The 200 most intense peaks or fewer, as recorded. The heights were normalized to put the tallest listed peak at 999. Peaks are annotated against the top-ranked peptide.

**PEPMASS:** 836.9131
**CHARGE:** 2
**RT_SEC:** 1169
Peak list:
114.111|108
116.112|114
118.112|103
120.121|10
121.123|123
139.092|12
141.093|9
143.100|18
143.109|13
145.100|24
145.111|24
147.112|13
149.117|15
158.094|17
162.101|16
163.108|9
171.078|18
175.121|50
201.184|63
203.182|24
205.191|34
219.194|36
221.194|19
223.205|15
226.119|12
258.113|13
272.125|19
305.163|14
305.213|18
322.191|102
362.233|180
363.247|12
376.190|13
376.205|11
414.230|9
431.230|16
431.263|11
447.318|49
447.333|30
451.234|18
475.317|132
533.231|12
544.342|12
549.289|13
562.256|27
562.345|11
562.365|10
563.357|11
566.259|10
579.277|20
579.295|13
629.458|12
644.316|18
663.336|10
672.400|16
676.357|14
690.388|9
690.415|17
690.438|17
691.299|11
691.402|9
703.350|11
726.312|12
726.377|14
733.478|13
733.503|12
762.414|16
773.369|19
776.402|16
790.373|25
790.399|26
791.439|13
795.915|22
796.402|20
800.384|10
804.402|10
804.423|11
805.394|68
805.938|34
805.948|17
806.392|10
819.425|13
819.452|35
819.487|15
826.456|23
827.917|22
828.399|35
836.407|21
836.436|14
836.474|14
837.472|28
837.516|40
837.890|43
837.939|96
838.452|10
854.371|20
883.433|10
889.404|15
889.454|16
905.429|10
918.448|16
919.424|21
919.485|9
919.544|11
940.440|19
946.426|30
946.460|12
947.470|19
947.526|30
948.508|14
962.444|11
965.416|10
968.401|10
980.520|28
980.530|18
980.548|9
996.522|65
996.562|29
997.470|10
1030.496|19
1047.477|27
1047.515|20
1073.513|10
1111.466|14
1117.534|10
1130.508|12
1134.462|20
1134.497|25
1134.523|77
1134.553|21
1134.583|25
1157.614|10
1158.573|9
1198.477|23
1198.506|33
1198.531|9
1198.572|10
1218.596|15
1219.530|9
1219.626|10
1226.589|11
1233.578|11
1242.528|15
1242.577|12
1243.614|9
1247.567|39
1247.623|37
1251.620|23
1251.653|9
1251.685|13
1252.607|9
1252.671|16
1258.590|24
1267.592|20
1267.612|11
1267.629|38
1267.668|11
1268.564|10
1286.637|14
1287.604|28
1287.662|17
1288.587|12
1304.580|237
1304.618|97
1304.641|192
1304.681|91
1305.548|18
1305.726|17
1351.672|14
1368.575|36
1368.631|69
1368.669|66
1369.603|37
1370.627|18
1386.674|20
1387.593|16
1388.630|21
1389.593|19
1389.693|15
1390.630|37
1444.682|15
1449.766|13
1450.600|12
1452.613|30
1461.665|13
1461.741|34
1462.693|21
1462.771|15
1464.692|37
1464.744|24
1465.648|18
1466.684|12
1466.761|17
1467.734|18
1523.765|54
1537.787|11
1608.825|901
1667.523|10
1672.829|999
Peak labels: 1672.83 = precursor, 362.23 = b(1), 475.32 = b(2), 116.11 = reporter ion, 114.11 = reporter ion, 118.11 = reporter ion, 322.19 = y(2), 1134.52 = y(9)-CH4SO, 175.12 = y(1), 447.32 = a(2), 819.45 = b(5), 828.40 = precursor-NH3++, 1198.51 = y(9), 947.53 = b(6), 562.26 = y(4)-NH3, 827.92 = precursor-H2O++, 919.42 = y(7)-CH4SO, 854.37 = y(6), 579.28 = y(4), 305.21 = intact tag, 451.23 = y(3), 690.42 = b(4), 158.09 = y(1)-NH3, 672.40 = b(4)-H2O, 1111.47 = y(8), 305.16 = y(2)-NH3, 1351.67 = b(9), 726.31 = y(5), 544.34 = b(3)-H2O, 562.35 = b(3), 965.42 = y(7)-H2O, 120.12 = reporter ion
Sequence: [+304.2054]-GISQEQM[+15.9949]QEFR
Confidence: probable, 90%
Runners-up: none found
Elemental formula: C63[13C]7H113N20[15N]O24S
Calculated monoisotopic mass: 1671.8193 Da
Precursor error: -4.6 ppm
Intensity explained: 33%
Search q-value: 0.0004
From protein: Actinin alpha 4 (ACTN4, A0ABI8AA22)
Protein positions: 874-884
Protein's organism: Felis catus
Measured neutral mass: 1671.812 Da

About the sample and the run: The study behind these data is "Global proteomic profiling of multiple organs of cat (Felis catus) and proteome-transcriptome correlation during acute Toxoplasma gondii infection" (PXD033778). The sample was sourced from Felis catus. Recorded for this sample: time: 7 days post-infection. Proteins were subjected to digestion with trypsin. Mass spectrometer used: TripleTOF 5600.